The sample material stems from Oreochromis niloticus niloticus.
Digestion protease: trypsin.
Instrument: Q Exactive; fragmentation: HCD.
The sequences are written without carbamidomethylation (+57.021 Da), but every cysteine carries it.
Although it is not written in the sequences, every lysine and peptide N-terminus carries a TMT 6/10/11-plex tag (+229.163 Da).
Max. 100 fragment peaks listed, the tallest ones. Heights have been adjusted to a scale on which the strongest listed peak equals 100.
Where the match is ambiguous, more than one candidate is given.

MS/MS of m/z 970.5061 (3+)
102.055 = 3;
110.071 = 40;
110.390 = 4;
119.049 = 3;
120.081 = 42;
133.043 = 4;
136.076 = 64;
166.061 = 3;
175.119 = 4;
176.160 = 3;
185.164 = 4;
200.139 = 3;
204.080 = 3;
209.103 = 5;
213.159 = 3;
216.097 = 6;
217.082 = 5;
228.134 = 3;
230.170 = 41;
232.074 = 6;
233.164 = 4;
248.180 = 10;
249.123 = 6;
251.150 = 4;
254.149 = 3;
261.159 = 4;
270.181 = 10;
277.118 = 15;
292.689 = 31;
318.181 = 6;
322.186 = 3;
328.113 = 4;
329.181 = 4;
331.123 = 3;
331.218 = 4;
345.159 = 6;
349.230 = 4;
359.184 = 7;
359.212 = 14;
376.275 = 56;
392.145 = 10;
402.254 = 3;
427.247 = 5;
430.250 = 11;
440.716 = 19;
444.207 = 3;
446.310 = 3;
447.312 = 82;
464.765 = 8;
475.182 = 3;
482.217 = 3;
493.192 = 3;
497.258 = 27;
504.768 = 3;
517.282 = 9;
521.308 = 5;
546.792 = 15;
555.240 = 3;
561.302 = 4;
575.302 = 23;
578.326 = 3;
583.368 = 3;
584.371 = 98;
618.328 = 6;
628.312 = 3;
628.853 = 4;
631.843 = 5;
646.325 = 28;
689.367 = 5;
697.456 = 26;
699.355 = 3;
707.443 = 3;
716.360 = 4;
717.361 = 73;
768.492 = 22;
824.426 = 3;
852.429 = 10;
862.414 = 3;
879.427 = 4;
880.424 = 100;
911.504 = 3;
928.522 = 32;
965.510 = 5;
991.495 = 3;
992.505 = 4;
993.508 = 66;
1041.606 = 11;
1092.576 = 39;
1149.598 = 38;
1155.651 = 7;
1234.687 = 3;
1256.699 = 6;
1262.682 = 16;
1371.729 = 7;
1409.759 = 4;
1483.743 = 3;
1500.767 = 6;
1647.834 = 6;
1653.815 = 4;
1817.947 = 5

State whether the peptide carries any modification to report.
None.

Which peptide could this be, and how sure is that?
1. EASEAYLVGLFEDTNLCAIHAK 0.99

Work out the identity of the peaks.
y1 376.275, y2 447.312, y3 584.371, y3^2 292.689, y4 697.456, y4^2 349.230, y5 768.492, y6 928.522, y6^2 464.765, y7 1041.606, y7^2 521.308, y8 1155.651, y8^2 578.326, y9 1256.699, y9^2 628.853, y10 1371.729, y11 1500.767, y12 1647.834, y12^2 824.426, y14 1817.947, b1 359.212, b2 430.250, b3 517.282, b4 646.325, b5 717.361, b6 880.424, b7 993.508, b8 1092.576, b9 1149.598, b10 1262.682, b11 1409.759, b13 1653.815, y6-NH3 911.504, y11-NH3 1483.743, b4-H2O 628.312, b5-H2O 699.355, b6-H2O 862.414, a1 331.218, a2 402.254, a4 618.328, a5 689.367, a6 852.429, a7 965.510, a10 1234.687, internal-LV-CO 185.164, internal-NL-CO 200.139, internal-CA-CO 204.080, internal-HA 209.103, internal-LV 213.159, internal-TN 216.097, internal-SE 217.082, internal-NL 228.134, internal-CA 232.074, internal-LF-CO 233.164, internal-FE-CO 249.123, internal-IH 251.150, internal-LF 261.159, internal-LVG 270.181, internal-FE 277.118, internal-GLF 318.181, internal-AIH 322.186, internal-TNL 329.181, internal-DTN 331.123, internal-LCA 345.159, internal-FED 392.145, internal-DTNL 444.207, internal-CAIH 482.217, internal-FEDT 493.192, Imm-E 102.055, Imm-H 110.071, Imm-F 120.081, Imm-C(cam) 133.043, Imm-Y 136.076, whole tag 230.170

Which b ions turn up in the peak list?
b1, b2, b3, b4, b5, b6, b7, b8, b9, b10, b11 and b13.

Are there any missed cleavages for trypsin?
Missed sites: 0.

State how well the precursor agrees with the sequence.
Taking 970.5088 as the calculated m/z, the error equals -2.8 ppm.

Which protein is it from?
Core Histone H2A/H2B/H3 domain-containing protein (A0A669BLF9), residues 124 to 145 (shared; other genes: 1).